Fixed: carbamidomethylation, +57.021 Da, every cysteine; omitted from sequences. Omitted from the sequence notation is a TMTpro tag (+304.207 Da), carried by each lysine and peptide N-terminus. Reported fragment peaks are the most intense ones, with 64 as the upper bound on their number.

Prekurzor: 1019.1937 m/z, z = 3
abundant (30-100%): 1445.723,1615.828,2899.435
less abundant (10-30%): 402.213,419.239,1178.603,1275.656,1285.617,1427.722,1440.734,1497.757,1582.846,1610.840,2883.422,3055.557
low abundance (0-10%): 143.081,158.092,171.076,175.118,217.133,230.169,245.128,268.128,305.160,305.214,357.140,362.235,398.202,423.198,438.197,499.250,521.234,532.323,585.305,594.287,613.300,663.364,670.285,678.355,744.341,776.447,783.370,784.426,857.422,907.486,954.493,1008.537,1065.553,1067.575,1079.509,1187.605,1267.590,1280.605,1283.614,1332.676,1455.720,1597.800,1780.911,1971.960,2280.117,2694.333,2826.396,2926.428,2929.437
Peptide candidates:
#1 GP[Oxidation]P[Oxidation]GRP[Oxidation]GLP[Oxidation]GADGLP[Oxidation]GPP[Oxidation]GTMLMLPFR (more likely than not)
Identified fragments:
y15: 1615.828
y13: 1445.723
y10: 1178.603
a14: 1582.846
b12: 1440.734
precursor: 3055.557
y11: 1275.656
y13-H2O: 1427.722
b14: 1610.840
b13: 1497.757
y3: 419.239
y3-NH3: 402.213
y1: 175.118
internal-P[Oxidation]G: 171.076
y12: 1332.676
b1: 362.235
y5: 663.364
b16: 1780.911
y6: 776.447
y7: 907.486
y4: 532.323
b8-NH3: 1067.575
y9: 1065.553
y26: 2694.333
b5-NH3: 784.426
tag ion: 305.214
b7-NH3: 954.493
internal-PF-CO: 217.133
internal-PF: 245.128
y19: 1971.960
y16-NH3++: 857.422
internal-P[Oxidation]G-CO: 143.081
b21: 2280.117
internal-PP[Oxidation]GTML: 613.300
y2-NH3: 305.160
y8: 1008.537
internal-P[Oxidation]GAD: 357.140
internal-P[Oxidation]GP: 268.128
y1-NH3: 158.092
internal-P[Oxidation]GPP[Oxidation]G: 438.197

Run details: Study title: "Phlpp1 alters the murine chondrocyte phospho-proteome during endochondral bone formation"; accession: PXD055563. The material is from Mus musculus. Protease: trypsin. Acquired on Orbitrap Fusion Lumos.